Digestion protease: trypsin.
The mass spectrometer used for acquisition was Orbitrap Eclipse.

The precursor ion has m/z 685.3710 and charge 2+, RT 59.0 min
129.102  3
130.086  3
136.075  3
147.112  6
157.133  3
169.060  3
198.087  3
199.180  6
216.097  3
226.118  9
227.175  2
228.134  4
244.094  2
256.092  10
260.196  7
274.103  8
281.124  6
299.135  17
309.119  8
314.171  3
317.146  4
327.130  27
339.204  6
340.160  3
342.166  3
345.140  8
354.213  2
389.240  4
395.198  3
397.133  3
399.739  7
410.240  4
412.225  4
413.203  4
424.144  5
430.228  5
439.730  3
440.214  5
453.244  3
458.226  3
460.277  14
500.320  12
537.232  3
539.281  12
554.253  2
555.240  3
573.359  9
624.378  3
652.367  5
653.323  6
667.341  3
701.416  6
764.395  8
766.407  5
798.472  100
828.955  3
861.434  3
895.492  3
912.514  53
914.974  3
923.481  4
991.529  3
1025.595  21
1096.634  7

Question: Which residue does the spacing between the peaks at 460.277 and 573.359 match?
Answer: Peak-to-peak difference 113.082; matches leucine or isoleucine (L/I), residue mass 113.084.

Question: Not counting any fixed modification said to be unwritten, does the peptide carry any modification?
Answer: No reportable modification.

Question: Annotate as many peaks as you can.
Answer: 147.11: y1 +K, 260.20: y2 +L, 389.24: y3 +E, 460.28: y4 +A, 573.36: y5 +I, 701.42: y6 +Q, 798.47: y7 +P, 399.74: y7 2+, 912.51: y8 +N, 1025.60: y9 +L, 1096.63: y10 +A, 274.10: b3 +EGS, 345.14: b4 +A, 458.23: b5 +L, 129.10: y1-H2O, 130.09: y1-NH3, 895.49: y8-NH3, 169.06: b2-H2O, 256.09: b3-H2O, 327.13: b4-H2O, 440.21: b5-H2O, 554.25: b6-H2O, 555.24: b6-NH3, 317.15: a4, 430.23: a5, 198.09: internal-GSA-H2O, 216.10: internal-GSA, 226.12: internal-PQ, 228.13: internal-LN, 314.17: internal-IAE, 339.20: internal-PQI, 340.16: internal-NPQ, 410.24: internal-PQIA, 453.24: internal-LNPQ, 539.28: internal-PQIAE, 652.37: internal-PQIAEL

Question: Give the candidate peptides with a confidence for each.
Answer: EGSALNPQIAELK [confident, 99%]